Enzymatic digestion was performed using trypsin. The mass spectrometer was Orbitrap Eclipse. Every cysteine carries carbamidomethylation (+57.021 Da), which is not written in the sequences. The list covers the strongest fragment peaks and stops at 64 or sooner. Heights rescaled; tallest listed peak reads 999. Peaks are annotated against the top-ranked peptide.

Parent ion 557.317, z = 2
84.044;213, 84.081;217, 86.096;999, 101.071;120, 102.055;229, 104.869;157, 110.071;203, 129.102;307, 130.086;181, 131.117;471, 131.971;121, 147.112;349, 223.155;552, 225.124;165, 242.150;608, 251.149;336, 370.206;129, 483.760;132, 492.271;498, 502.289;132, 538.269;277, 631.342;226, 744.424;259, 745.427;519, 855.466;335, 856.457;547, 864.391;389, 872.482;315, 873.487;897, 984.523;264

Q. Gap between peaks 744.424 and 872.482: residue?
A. The gap amounts to 128.058; the matching residue is glutamine (Q) at residue mass 128.059.

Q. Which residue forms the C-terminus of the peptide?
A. Lysine (K)

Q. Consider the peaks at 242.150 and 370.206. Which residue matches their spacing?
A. They sit 128.056 apart, and that matches glutamine (Q) (residue mass 128.059).

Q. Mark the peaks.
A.
m/z 147.11: y1
m/z 631.34: y5
m/z 744.42: y6
m/z 872.48: y7
m/z 242.15: b2
m/z 370.21: b3
m/z 129.10: y1-H2O
m/z 130.09: y1-NH3
m/z 225.12: b2-NH3
m/z 84.04: E-H2O immonium
m/z 84.08: K-NH3 immonium
m/z 86.10: L/I immonium
m/z 101.07: Q immonium
m/z 102.06: E immonium

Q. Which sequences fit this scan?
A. LQQLEQQVK (almost certain, 99%)

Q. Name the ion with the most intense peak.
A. The peak at m/z 86.096 is L/I immonium: the immonium ion of leucine or isoleucine.